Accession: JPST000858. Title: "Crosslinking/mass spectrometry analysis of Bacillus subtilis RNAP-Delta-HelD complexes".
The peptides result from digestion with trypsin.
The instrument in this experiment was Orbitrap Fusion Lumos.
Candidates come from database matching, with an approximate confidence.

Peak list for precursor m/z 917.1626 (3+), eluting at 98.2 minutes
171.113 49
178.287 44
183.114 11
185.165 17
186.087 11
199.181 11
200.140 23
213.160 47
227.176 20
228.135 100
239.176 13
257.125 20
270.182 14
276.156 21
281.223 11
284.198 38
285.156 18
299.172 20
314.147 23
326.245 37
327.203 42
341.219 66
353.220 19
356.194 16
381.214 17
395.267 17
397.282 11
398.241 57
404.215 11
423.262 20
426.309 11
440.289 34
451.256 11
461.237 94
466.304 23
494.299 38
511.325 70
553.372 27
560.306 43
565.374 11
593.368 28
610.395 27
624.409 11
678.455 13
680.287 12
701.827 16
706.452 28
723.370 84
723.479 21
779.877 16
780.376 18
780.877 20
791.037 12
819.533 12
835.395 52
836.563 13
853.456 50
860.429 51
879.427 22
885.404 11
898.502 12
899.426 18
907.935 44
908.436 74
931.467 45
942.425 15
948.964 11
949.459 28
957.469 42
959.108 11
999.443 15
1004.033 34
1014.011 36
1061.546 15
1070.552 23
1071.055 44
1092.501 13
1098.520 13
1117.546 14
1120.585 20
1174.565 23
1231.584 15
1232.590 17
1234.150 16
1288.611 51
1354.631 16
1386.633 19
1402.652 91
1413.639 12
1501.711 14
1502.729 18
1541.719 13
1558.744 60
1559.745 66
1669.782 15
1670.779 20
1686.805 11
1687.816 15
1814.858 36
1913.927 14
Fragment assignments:
y2 +EK: 276.156
y3 +Q: 404.215
y4 +G: 461.237
y5 +V: 560.306
y6 +Y: 723.370
y7 +H: 860.429
y8 +A: 931.467
y9 +W: 1117.546
y10 +G: 1174.565
y11 +G: 1231.584
y12 +G: 1288.611
y13 +N: 1402.652
y13++: 701.827
y14 +V: 1501.711
y15 +G: 1558.744
y15++: 779.877
y16 +Q: 1686.805
y17++ +A: 879.427
y18 +G: 1814.858
y18++: 907.935
y19 +V: 1913.927
y19++: 957.469
y20++ +L: 1014.011
y21++ +L: 1070.552
b2 +AV: 171.113
b3 +L: 284.198
b4 +N: 398.241
b5 +L: 511.325
b6 +V: 610.395
b7 +L: 723.479
b8 +L: 836.563
y15-NH3: 1541.719
y16-NH3: 1669.782
y16-NH3++: 835.395
y18-NH3++: 899.426
y19-NH3++: 948.964
y21-H2O++: 1061.546
b4-NH3: 381.214
b5-NH3: 494.299
b6-NH3: 593.368
b7-NH3: 706.452
b8-NH3: 819.533
VL-CO internal: 185.165
QG internal: 186.087
LL-CO internal: 199.181
LN-CO internal: 200.140
VL internal: 213.160
LL internal: 227.176
LN internal: 228.135
GAQ internal: 257.125
LVG internal: 270.182
QGV internal: 285.156
GAQG internal: 314.147
LVL internal: 326.245
VLN internal: 327.203
LNL internal: 341.219
VGAQ internal: 356.194
VLNL internal: 440.289
y15++ isotope: 780.376
y15++ 2nd isotope: 780.877
y18++ isotope: 908.436
y21++ isotope: 1071.055
y11 isotope: 1232.590
y15 isotope: 1559.745
y16-NH3 isotope: 1670.779
y16 isotope: 1687.816
Leading candidate: AVLNLVLLVGAQGVNGGGWAHYVGQEK (50%); or AVLNIVLLVGAQGVNGGGWAHYVGQEK (50%)
Measured neutral mass: 2748.466 Da